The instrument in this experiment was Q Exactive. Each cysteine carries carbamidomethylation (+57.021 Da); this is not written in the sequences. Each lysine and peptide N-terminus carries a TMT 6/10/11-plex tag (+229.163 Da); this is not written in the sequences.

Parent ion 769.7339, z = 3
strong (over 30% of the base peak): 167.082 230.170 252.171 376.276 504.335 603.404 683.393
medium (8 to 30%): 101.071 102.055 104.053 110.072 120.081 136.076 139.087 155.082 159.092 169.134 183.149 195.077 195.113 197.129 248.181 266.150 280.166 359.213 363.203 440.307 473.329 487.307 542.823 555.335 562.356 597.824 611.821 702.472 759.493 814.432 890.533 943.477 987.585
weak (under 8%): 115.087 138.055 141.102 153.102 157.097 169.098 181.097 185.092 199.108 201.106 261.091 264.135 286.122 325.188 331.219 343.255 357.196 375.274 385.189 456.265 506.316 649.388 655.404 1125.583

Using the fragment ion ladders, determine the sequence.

Precursor: m/z 769.7339; charge: 3+; neutral mass: 2306.180 Da.

For the y series, read from the C-terminus and start from water plus a proton (19.018):
y1 376.276: +357.258 = K(+229.16)
y2 504.335: +128.059 = Q
y3 603.404: +99.069 = V
y4 702.472: +99.068 = V
y5 759.493: +57.021 = G
y6 890.533: +131.040 = M
y7 987.585: +97.052 = P
MH+ minus the last y ion: 1319.60 = a gap, not read here

b series, reading in from the N-terminus, initial value a proton (1.007):
b1 359.213: +358.206 = E with the terminal +229.16
b2 456.265: +97.052 = P
b3 555.335: +99.070 = V
b4 683.393: +128.058 = Q
b5 814.432: +131.039 = M
b6 943.477: +129.045 = E

From b 943.477, y 987.585 and the neutral mass: 377.13 = a gap, not read here

These steps get as far as EPVQME<gap 377.13>PMGVVQK, leaving the gaps open.

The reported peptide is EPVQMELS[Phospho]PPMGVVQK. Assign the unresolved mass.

Gap 377.13 -> LS[Phospho]P (377.135)
Its calculated mass is 2306.182 Da, and the precursor gives 2306.180.

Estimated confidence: firm
Fragment assignments: 376.276 -> y1 +K, 504.335 -> y2 +Q, 603.404 -> y3 +V, 702.472 -> y4 +V, 759.493 -> y5 +G, 890.533 -> y6 +M, 987.585 -> y7 +P, 542.823 -> y8(2+) +P, 359.213 -> b1 +E, 456.265 -> b2 +P, 555.335 -> b3 +V, 683.393 -> b4 +Q, 814.432 -> b5 +M, 943.477 -> b6 +E, 487.307 -> y2-NH3, 1125.583 -> b8-H3PO4, 331.219 -> a1, 655.404 -> a4, 157.097 -> int(GV), 169.134 -> int(PV-CO), 195.113 -> int(PP), 197.129 -> int(PV), 261.091 -> int(ME), 286.122 -> int(PMG), 325.188 -> int(PVQ), 385.189 -> int(PMGV), 101.071 -> Q immonium, 102.055 -> E immonium, 104.053 -> M immonium, 230.170 -> whole tag